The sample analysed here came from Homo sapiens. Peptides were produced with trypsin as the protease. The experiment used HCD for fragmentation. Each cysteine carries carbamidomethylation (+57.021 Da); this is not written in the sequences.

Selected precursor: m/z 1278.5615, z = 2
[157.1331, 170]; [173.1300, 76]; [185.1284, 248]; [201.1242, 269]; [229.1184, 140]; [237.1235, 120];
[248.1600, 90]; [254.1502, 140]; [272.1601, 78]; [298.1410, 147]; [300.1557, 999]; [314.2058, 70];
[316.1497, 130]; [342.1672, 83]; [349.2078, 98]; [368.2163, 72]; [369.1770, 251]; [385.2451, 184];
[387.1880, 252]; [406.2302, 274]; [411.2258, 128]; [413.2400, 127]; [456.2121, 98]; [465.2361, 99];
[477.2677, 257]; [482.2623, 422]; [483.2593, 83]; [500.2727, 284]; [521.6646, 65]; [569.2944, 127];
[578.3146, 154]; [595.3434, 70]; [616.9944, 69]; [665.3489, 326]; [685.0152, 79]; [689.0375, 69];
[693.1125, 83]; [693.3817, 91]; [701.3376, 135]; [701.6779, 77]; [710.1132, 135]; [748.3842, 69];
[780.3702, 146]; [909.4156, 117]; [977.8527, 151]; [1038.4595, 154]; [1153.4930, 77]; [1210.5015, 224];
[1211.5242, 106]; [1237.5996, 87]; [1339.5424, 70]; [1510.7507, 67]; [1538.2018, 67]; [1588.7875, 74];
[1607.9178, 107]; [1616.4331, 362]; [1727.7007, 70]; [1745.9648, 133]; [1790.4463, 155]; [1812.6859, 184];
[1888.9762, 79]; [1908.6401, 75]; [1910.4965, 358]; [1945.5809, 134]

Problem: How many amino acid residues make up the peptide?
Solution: Peptide length = 25 residues.

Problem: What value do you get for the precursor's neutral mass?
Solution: First m/z − 1.00728, then × 2: 2555.108 Da.

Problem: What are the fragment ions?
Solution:
248.1600: y2
349.2078: y3
406.2302: y4
477.2677: y5
578.3146: y6
665.3489: y7
780.3702: y8
909.4156: y9
1038.4595: y10
1153.4930: y11
1210.5015: y12
1339.5424: y13
185.1284: b2
300.1557: b3
413.2400: b4
500.2727: b5
482.2623: b5-H2O
595.3434: b6-H2O
157.1331: a2
272.1601: a3
385.2451: a4
173.1300: internal IS-CO
201.1242: internal IS
229.1184: internal LD
298.1410: internal DIS-H2O
314.2058: internal ISL
316.1497: internal DIS

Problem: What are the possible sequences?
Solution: ALDISLSSGEEDEGDEEDSTAGTTK
Match confidence: 0.99